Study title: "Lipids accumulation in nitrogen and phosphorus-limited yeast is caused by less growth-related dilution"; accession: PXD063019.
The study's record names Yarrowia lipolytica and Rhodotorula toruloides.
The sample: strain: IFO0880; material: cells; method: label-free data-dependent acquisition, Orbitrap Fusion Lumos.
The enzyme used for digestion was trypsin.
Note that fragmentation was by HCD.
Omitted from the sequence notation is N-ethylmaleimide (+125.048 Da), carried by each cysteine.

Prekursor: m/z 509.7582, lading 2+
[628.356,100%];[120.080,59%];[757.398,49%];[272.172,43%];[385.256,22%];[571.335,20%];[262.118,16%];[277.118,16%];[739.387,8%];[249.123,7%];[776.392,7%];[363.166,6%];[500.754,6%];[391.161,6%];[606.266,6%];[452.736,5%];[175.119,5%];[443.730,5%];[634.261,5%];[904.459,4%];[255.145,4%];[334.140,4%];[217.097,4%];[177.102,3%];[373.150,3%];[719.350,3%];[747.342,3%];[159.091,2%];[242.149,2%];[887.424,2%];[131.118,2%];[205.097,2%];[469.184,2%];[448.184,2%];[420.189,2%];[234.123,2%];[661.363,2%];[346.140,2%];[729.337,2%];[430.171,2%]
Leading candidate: GGFEGWIPR, very strong
Mods: none
Elemental formula: C48H67N13O12
Mass error: -1.3 ppm
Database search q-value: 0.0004
Explained peaks: 120.080 -> immonium F | 159.091 -> immonium W | 175.119 -> y1+ | 177.102 -> int GF-CO | 205.097 -> int GF | 234.123 -> a3+ | 249.123 -> int FE-CO | 255.145 -> y2-NH3+ | 262.118 -> b3+ | 272.172 -> y2+ | 277.118 -> int FE | 334.140 -> int GFE | 363.166 -> a4+ | 373.150 -> b4-H2O+ | 385.256 -> y3+ | 391.161 -> b4+ | 420.189 -> a5+ | 430.171 -> b5-H2O+ | 443.730 -> y7-H2O++ | 448.184 -> b5+ | 452.736 -> y7++ | 500.754 -> prec-H2O++ | 571.335 -> y4+ | 606.266 -> a6+ | 628.356 -> y5+ | 634.261 -> b6+ | 719.350 -> a7+ | 729.337 -> b7-H2O+ | 739.387 -> y6-H2O+ | 747.342 -> b7+ | 757.398 -> y6+ | 904.459 -> y7+